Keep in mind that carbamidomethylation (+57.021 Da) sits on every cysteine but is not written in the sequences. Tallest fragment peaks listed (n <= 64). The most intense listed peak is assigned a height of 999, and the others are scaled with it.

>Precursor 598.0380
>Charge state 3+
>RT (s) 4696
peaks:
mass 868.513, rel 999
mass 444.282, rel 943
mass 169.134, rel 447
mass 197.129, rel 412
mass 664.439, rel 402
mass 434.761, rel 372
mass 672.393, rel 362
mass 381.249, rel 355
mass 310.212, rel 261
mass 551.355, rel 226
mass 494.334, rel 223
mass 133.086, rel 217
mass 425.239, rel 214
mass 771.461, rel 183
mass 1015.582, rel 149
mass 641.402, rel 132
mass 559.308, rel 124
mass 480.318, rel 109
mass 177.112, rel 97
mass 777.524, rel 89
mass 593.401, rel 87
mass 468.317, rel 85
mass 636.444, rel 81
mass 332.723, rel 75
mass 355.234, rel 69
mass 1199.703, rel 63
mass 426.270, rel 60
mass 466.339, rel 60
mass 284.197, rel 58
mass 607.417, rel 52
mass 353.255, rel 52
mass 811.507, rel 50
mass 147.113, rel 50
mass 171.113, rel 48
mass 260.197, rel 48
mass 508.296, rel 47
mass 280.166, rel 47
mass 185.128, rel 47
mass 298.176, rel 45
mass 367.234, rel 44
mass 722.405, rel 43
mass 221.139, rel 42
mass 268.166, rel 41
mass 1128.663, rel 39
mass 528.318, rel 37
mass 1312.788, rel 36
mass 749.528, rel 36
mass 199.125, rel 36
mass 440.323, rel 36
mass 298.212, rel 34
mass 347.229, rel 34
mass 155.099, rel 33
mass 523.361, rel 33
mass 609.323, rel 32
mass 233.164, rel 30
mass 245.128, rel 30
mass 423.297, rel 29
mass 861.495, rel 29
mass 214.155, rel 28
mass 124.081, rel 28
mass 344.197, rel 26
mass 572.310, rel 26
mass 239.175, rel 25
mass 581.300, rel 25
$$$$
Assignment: LGIPVIALFPVIDPSLK [0.50]; LGIPVLALFPVIDPSLK [0.50]
The sequence fits with Ile and with Leu.
Fragment matches, taking the likeliest candidate: y8+ 868.513, y4+ 444.282, PV-CO internal 169.134, PV internal 197.129, b7+ 664.439, y8++ 434.761, y6+ 672.393, b4+ 381.249, IPV internal 310.212, PVIAL internal 494.334, PVID internal 425.239, y7+ 771.461, y9+ 1015.582, PVIALF internal 641.402, y5+ 559.308, b5+ 480.318, b8+ 777.524, b6+ 593.401, a7+ 636.444, y11+ 1199.703, y4-H2O+ 426.270, b3+ 284.197, a4+ 353.255, y15++ 811.507, y1+ 147.113, b2+ 171.113, y2+ 260.197, y9++ 508.296, PSL-H2O internal 280.166, IA internal 185.128, PSL internal 298.176, GIPV internal 367.234, GIP internal 268.166, y10+ 1128.663, y12+ 1312.788, a8+ 749.528, IAL internal 298.212, y3+ 347.229, PVIDPS internal 609.323, FP internal 245.128, IPVI internal 423.297, FPV internal 344.197

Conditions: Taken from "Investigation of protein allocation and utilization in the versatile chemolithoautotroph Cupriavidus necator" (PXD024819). Derived from Cupriavidus necator H16. Bead-beating lysis in urea/TEAB, DTT reduction, chloroacetamide alkylation, Lys-C and trypsin digestion, SPE cleanup; nanoLC C18 (50 cm) 90 min gradient on Q Exactive HF, data-dependent top-8 acquisition, label-free. Digest: trypsin. The mass spectrometer used was Q Exactive HF, with HCD as the fragmentation method.